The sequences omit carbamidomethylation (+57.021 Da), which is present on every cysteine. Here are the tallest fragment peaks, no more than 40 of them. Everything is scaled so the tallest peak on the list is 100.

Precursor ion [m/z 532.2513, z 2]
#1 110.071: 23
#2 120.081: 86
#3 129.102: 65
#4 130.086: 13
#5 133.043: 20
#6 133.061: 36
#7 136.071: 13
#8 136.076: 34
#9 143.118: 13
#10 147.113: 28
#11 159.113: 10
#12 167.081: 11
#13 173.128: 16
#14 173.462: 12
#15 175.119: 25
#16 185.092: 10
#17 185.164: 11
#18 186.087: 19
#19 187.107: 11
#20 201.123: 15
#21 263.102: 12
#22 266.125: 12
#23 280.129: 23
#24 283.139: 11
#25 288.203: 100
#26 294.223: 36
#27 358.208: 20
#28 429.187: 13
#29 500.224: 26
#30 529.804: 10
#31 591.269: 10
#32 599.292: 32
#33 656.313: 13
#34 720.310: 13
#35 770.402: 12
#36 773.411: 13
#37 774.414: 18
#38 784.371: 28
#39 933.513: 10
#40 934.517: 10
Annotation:
m/z 133.061: y1 +N
m/z 280.129: y2 +F
m/z 266.125: b3 +AGH
m/z 429.187: b4 +Y
m/z 500.224: b5 +A
m/z 599.292: b6 +V
m/z 656.313: b7 +G
m/z 784.371: b8 +Q
m/z 263.102: y2-NH3
m/z 110.071: Imm-H
m/z 120.081: Imm-F
m/z 136.076: Imm-Y
Candidates, best first:
1) AGHYAVGQFN | very strong
Modified residues: none
Mass error: -0.2 ppm
Cleavage: one end was not made by the enzyme
Order not shown by the fragments: A1-H3

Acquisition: Cecal microbial cells incubated anaerobically at 37 °C in 10-fold diluted Gifu medium with 4 g/l inulin or U-13C-inulin; proteins trypsin-digested; label-free DDA LC-MS/MS on Orbitrap Fusion. Enzymatic digestion was performed using trypsin. Recorded with HCD fragmentation (instrument: Orbitrap Fusion).